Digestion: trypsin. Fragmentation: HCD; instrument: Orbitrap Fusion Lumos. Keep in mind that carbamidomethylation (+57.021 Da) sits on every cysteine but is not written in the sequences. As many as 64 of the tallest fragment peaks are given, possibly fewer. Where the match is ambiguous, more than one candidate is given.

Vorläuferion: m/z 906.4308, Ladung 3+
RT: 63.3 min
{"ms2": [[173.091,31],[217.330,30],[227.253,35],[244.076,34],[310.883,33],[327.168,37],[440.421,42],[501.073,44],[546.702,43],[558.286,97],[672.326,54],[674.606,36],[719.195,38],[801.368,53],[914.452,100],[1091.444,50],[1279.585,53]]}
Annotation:
  558.286 y5
  672.326 y6 +N
  801.368 y7 +E
  914.452 y8 +L
  173.091 b2 +TA
Candidates, best first:
- TAVEQEM[+15.9949]NKYFADFLLENPNEAK, uncertain
Neutral mass: 2716.271 Da